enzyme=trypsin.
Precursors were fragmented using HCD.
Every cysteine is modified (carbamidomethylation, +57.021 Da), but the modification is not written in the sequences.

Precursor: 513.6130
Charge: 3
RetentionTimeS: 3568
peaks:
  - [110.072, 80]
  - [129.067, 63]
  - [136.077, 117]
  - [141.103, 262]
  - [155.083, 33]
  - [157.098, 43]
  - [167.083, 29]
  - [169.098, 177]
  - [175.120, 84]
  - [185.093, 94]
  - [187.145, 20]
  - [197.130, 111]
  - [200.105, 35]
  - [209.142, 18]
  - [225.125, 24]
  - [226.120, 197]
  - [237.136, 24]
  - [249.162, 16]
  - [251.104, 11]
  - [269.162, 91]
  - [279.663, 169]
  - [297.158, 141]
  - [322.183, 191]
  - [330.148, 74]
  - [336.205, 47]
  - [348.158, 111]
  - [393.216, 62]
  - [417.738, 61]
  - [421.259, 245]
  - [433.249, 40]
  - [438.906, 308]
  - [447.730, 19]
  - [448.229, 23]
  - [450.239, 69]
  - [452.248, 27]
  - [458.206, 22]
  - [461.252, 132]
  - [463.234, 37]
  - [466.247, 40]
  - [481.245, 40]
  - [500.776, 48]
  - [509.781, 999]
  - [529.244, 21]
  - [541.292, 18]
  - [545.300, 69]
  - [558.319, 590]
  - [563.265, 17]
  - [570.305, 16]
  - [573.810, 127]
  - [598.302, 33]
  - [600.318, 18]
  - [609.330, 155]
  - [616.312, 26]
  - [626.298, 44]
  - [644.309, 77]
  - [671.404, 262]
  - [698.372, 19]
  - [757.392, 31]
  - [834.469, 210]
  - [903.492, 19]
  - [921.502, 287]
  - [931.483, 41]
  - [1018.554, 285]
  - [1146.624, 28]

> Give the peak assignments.
y1 175.120, y3 421.259, y4 558.319, y4++ 279.663, y5 671.404, y5++ 336.205, y6 834.469, y6++ 417.738, y7 921.502, y7++ 461.252, y8 1018.554, y8++ 509.781, y9++ 545.300, y10 1146.624, y10++ 573.810, y12+++ 438.906, b2 225.125, b4 393.216, b5 450.239, b12++ 609.330, y4-NH3 541.292, y7-H2O 903.492, y7-H2O++ 452.248, y8-H2O++ 500.776, b7-H2O 600.318, a2 197.130, internal AG 129.067, internal PA-CO 141.103, internal PS-CO 157.098, internal PS-H2O 167.083, internal PA 169.098, internal PS 185.093, internal AGA 200.105, internal HV-CO 209.142, internal PAG 226.120, internal HV 237.136, internal SY 251.104, internal PAGA 297.158, internal PSY-H2O 330.148, internal PSY 348.158, internal PAGAPS 481.245, internal PSYIH 598.302, imm(H) 110.072, imm(Y) 136.077

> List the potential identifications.
1) (pyro)-QLPAGAPSYIHVFR: 99%